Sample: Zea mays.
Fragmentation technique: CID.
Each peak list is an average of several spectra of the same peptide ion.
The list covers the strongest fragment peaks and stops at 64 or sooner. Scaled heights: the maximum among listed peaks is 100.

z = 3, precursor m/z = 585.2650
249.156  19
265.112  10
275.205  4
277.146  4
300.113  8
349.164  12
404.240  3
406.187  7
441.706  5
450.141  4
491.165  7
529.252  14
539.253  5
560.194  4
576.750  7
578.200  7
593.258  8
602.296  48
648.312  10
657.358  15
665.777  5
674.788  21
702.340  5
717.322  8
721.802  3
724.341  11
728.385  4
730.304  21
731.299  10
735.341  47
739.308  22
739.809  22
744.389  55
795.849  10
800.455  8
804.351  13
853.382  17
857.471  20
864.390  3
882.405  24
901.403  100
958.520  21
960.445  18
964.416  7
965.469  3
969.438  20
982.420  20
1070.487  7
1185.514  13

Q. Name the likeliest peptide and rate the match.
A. YIEYDTSFSEDEKK (99%)

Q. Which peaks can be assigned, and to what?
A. {"735.341": "y6", "882.405": "y7", "739.809": "y12^2 13C", "739.308": "y12^2", "674.788": "y11^2", "730.304": "y12-18^2", "969.438": "y8", "249.156": "a2", "1185.514": "y10", "795.849": "y13^2", "648.312": "y5", "717.322": "y6-18", "593.258": "y10^2", "406.187": "b3", "1070.487": "y9", "665.777": "y11-18^2", "441.706": "y7^2", "277.146": "b2", "275.205": "y2", "404.240": "y3", "864.390": "y7-18"}

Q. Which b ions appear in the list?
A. b2 and b3.

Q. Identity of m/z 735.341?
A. The m/z 735.341 peak is y6, meaning the last 6 residues (SEDEKK), charge 1+.

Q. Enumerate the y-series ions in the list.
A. y2, y3, y5, y6, y7, y8, y9, y10, y11, y12 and y13.